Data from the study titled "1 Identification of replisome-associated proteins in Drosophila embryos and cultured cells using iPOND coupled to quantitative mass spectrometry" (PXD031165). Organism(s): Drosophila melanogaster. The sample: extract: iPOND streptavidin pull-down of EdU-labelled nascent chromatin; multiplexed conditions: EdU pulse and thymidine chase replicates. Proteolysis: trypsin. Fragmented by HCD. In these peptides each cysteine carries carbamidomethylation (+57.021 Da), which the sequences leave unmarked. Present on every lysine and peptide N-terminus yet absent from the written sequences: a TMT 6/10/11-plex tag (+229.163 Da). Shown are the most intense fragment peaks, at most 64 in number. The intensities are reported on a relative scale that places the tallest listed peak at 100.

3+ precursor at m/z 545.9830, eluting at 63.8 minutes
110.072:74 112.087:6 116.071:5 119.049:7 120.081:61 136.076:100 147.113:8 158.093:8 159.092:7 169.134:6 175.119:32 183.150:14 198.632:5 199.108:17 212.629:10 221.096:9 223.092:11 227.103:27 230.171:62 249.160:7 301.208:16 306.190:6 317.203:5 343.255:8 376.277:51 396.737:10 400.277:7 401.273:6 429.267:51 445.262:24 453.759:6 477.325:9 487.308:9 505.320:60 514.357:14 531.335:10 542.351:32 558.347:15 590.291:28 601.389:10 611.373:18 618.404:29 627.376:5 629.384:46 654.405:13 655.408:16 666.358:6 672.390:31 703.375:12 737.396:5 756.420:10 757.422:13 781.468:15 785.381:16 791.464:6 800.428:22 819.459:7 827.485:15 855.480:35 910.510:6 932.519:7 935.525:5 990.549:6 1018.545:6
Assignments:
mz,ion
136.076,immonium Y
199.108,PE-CO internal
227.103,PE internal
230.171,whole tag
301.208,b1
376.277,y1
401.273,a2
429.267,b2
487.308,y2-H2O
505.320,y2
514.357,a3
542.351,b3
601.389,a4
611.373,b4-H2O
618.404,y3
629.384,b4
781.468,y4
827.485,a6
855.480,b6
910.510,y5
990.549,a7
1018.545,b7
Interpretation: AQLSPEYLEK [99%]
Mods: only the fixed ones
Error: -0.8 ppm
Explained intensity: 52%
Bonds covered: 9 of 9
Observed mass: 1634.927 Da
Order not fixed by the main ion series: none